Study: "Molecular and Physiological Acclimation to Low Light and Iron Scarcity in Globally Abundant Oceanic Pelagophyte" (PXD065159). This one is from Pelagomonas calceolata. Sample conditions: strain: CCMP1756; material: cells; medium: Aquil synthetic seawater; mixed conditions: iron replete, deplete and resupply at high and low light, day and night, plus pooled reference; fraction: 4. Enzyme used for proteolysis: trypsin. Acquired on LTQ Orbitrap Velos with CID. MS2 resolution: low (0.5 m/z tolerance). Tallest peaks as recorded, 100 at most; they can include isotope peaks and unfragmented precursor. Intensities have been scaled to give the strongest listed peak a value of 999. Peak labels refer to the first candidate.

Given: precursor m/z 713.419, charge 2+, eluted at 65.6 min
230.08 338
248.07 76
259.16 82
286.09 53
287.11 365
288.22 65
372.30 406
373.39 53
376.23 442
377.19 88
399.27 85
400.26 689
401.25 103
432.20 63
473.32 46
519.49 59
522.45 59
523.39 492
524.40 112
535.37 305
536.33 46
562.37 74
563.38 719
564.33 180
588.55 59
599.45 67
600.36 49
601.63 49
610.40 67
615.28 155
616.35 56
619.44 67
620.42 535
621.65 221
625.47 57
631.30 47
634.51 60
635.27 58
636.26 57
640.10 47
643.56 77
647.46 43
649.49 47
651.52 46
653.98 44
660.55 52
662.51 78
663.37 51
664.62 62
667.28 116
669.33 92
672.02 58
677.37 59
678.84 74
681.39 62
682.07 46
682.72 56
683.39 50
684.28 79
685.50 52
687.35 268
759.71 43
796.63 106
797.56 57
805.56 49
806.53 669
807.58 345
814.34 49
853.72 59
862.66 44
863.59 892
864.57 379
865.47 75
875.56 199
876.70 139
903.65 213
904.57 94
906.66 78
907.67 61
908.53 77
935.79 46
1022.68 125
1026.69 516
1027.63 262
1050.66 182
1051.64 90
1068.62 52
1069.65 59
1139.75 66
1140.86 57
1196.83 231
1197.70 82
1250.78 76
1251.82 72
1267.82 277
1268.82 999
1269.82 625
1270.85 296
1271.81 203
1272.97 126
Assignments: 259.16 a1 | 287.11 b1 | 372.30 a2 | 376.23 y1 | 377.19 y1 13C | 400.26 b2 | 401.25 b2 13C | 523.39 y2 | 524.40 y2 13C | 535.37 a3 | 563.38 b3 | 564.33 b3 13C | 620.42 b4 | 806.53 y4 | 807.58 y4 13C | 863.59 y5 | 864.57 y5 13C | 875.56 a6 | 903.65 b6 | 904.57 b6 13C | 1022.68 a7 | 1026.69 y6 | 1027.63 y6 13C | 1050.66 b7 | 1051.64 b7 13C | 1139.75 y7 | 1140.86 y7 13C
Proposed sequence: [TMT6plex]-GLYGPWFK[TMT6plex]
Estimated probability: 0.98
Competing matches: none found
Formula: C66[13C]8H106N12[15N]2O14
Calculated monoisotopic mass: 1424.8222 Da
Matched intensity: 53%
Cleavages seen: 6 of 7
Species: Pelagomonas calceolata
Measured neutral mass: 1424.823 Da
Residues the ladder does not order: P5-W6